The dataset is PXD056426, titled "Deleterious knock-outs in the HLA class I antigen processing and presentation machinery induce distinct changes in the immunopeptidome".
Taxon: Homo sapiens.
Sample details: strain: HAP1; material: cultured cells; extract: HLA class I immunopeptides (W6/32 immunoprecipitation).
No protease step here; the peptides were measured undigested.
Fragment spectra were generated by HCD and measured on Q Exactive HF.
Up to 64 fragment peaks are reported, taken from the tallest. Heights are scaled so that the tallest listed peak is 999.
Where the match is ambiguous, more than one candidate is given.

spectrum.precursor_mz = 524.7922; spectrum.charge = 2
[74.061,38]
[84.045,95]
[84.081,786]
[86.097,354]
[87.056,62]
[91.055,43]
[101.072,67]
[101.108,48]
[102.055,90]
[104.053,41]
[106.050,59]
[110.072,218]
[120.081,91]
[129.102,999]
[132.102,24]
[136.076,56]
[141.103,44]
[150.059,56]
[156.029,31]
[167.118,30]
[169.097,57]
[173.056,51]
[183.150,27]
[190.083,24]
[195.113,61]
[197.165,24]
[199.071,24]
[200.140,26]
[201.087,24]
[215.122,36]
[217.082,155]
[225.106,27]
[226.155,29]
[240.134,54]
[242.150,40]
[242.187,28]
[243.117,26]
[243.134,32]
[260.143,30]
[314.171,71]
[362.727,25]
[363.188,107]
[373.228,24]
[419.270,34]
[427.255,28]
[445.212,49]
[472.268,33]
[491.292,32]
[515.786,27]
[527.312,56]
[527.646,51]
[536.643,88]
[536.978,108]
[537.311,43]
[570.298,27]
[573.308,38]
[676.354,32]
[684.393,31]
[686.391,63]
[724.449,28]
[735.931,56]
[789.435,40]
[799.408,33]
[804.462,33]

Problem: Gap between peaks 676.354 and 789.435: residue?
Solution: Measured gap 113.081 versus residue mass 113.084: a match to leucine or isoleucine (L/I).

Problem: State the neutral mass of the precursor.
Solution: 1047.570 Da = 2 × (m/z − 1.00728).

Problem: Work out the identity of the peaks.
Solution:
106.050  y1 +S
363.188  y3 +KE
676.354  y6 +EAI
789.435  y7 +I
260.143  b2 +KM
373.228  b3 +I
573.308  b5 +EA
686.391  b6 +I
472.268  b8++ +KE
217.082  y2-H2O
243.117  b2-NH3
101.108  a1
515.786  precursor-H2O++
314.171  IEA internal
427.255  IEAI internal
445.212  MIEA internal
84.045  imm(E-H2O)
84.081  imm(K-NH3)
86.097  imm(L/I)
102.055  imm(E)
104.053  imm(M)

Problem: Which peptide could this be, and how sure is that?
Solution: {"KMIEAIKES": "firm"}

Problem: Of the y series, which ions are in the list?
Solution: y1, y3, y6 and y7.

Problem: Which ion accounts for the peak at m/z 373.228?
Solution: You are looking at b3 at m/z 373.228, which corresponds to the first 3 residues (KMI), charge 1+.

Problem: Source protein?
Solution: FACT complex subunit SPT16 (SUPT16H, Q9Y5B9), residues 120 to 128.